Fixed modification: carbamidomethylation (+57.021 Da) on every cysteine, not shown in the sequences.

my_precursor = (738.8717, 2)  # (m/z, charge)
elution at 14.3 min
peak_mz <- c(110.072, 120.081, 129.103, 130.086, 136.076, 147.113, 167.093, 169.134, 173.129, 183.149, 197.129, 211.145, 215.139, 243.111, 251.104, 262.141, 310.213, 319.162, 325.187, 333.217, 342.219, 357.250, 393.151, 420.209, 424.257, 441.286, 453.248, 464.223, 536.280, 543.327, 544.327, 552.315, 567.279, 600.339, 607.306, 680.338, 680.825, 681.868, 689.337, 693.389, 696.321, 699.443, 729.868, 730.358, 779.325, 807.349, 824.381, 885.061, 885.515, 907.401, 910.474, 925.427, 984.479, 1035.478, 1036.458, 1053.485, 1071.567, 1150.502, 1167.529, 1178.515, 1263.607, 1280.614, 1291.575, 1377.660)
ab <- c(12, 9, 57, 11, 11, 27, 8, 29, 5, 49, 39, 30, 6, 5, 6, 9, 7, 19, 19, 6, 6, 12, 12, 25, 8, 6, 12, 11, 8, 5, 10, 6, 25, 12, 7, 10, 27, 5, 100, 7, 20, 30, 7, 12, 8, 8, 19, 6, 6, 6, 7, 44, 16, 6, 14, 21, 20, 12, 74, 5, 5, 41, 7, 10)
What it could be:
  VPLNQTQEFTGDK - 0.99
Formula: C64H101N17O23
Precursor error: +2.2 ppm
Share of listed intensity explained: 75%
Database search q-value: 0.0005
Taxon: Saccharomyces cerevisiae
Peaks accounted for: 120.08 = imm F, 129.10 = y1-18, 130.09 = y1-17, 147.11 = y1, 169.13 = a2, 183.15 = int(PL-28), 197.13 = b2, 211.15 = int(PL), 243.11 = int(NQ), 262.14 = y2, 310.21 = b3, 319.16 = y3, 325.19 = int(PLN), 420.21 = y4, 424.26 = b4, 453.25 = int(PLNQ), 552.32 = b5, 567.28 = y5, 680.34 = y12-18^2, 680.83 = y12-17^2, 689.34 = y12^2, 696.32 = y6, 729.87 = prec-18^2, 730.36 = prec-17^2, 807.35 = y7-17, 824.38 = y7, 925.43 = y8, 1035.48 = y9-18, 1036.46 = y9-17, 1053.49 = y9, 1150.50 = y10-17, 1167.53 = y10, 1280.61 = y11, 1377.66 = y12

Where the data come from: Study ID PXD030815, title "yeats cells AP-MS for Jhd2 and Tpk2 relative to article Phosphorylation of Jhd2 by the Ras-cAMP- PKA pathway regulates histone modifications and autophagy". Sample species: Saccharomyces cerevisiae. Sample conditions: material: affinity-purified protein complexes from cell lysate; medium: YPD rich medium; time: grown to OD600 1.0; extract: anti-FLAG or IgG bead affinity purification, on-bead trypsin digest. enzyme=trypsin. Instrument = Q Exactive HF; fragmentation = HCD.